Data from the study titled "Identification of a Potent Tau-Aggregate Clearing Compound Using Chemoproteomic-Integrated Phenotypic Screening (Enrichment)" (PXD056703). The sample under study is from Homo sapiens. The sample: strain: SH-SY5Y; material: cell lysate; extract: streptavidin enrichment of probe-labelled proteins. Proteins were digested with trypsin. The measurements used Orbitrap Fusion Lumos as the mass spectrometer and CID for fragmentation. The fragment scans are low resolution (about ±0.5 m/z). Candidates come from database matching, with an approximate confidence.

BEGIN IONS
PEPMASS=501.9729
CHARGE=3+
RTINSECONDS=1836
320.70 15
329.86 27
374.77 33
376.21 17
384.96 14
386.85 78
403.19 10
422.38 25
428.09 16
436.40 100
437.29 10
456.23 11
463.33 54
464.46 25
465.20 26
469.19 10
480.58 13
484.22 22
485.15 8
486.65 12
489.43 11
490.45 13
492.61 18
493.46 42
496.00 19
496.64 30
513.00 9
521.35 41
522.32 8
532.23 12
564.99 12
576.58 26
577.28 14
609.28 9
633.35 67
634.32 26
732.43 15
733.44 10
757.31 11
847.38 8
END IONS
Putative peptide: K(tmt)YHNVGLSK(tmt) - 0.45; else (tmt)-KYHNVGLSK(tmt) - 0.45
The fragments leave the site open.
Protein: Heterogeneous nuclear ribonucleoprotein D0 (HNRNPD, Q14103) | Protein positions: 243-251 | Species: Homo sapiens | Measured neutral mass: 1502.897 Da
Peak identities, assuming the first: 436.40 = b5^2+, 386.85 = b4^2+, 633.35 = y4, 463.33 = y2, 493.46 = a2, 521.35 = b2 or b7^2+, 329.86 = b3^2+, 634.32 = y4 isotope, 465.20 = b6^2+, 496.00 = p-H2O^3+, 492.61 = y7^2+, 376.21 = y1, 732.43 = y5, 564.99 = b8^2+ or y8-H2O^2+